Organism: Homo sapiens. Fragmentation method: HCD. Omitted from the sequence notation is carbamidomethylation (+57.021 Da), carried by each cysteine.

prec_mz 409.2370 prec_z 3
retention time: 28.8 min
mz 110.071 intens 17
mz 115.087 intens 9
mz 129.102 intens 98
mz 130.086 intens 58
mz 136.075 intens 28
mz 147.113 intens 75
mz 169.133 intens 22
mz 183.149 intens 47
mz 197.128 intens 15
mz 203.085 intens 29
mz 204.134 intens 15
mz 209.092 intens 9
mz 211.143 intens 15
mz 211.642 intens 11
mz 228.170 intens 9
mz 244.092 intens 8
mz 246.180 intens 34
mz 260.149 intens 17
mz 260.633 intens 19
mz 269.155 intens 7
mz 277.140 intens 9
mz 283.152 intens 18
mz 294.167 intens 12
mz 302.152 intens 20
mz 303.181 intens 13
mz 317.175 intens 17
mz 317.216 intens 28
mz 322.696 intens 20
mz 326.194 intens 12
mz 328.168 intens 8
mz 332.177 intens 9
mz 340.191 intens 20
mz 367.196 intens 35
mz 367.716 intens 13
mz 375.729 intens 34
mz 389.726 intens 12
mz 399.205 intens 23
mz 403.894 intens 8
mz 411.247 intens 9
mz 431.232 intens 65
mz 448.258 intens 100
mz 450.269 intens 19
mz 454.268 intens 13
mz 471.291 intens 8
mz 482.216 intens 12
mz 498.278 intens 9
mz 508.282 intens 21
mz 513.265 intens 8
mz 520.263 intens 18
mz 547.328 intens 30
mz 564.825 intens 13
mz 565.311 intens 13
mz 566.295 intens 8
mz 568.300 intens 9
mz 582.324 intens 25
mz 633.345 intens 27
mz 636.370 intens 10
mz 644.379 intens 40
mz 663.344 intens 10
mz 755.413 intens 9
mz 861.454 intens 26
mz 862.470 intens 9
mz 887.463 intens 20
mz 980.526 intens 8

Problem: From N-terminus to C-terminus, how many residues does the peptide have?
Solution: The peptide is 11 residues long.

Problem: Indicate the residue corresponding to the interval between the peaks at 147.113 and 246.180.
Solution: Subtraction gives 99.067, which matches the residue mass of valine (V) (99.068).

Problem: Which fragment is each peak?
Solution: y1 +K 147.113; y2 +V 246.180; y3 +A 317.216; y4 +M 448.258; y5 +V 547.328; y6 +P 644.379; y6^2+ 322.696; y8 +DQ 887.463; y9^2+ +K 508.282; y10^2+ +I 564.825; b2 +PI 211.143; b4 +KD 454.268; b5 +Q 582.324; b6^2+ +P 340.191; b7^2+ +V 389.726; b9 +MA 980.526; y1-H2O 129.102; y1-NH3 130.086; y2-H2O 228.170; y4-NH3 431.232; y7-NH3 755.413; b5-NH3^2+ 283.152; a2 183.149; internal PV-CO 169.133; internal PV 197.128; internal MA 203.085; internal DQ 244.092; internal VMA 302.152; internal PVM 328.168; internal PVMA 399.205

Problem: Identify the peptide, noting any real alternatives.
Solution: PIKDQPVMAVK
Assignment confidence: 99%